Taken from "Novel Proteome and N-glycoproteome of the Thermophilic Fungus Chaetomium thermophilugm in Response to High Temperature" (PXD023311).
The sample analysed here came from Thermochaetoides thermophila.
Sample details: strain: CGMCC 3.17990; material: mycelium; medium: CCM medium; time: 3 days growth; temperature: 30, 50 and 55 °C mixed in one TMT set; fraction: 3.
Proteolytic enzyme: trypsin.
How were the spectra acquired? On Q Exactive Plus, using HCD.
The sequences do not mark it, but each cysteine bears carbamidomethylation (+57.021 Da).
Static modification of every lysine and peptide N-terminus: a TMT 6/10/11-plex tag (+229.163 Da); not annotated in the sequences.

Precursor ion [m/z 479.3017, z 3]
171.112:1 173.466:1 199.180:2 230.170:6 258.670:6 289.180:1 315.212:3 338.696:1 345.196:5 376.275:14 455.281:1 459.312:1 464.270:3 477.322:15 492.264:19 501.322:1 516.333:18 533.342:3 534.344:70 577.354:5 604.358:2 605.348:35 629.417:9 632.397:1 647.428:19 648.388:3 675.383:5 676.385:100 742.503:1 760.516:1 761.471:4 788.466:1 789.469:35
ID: DFIAIIGTK (prob. 99%)
Mods: only the fixed ones
Molecular formula: C62[13C]8H116N12[15N]2O17
Theoretical neutral mass: 1434.8852 Da
Bond coverage: 8 of 8
From protein: Putative SCP160 protein (CTHT_0044100, G0S906)
Taxon: Chaetomium thermophilum
Observed mass: 1434.883 Da
Fragment annotation:
m/z 171.112: internal-IG
m/z 230.170: cleaved tag
m/z 258.670: y3-H2O++
m/z 315.212: y4-H2O++
m/z 345.196: b1
m/z 376.275: y1
m/z 459.312: y2-H2O
m/z 464.270: a2
m/z 477.322: y2
m/z 492.264: b2
m/z 516.333: y3-H2O
m/z 534.344: y3
m/z 577.354: a3
m/z 605.348: b3
m/z 629.417: y4-H2O
m/z 647.428: y4
m/z 648.388: a4
m/z 676.385: b4
m/z 742.503: y5-H2O
m/z 760.516: y5
m/z 761.471: a5
m/z 789.469: b5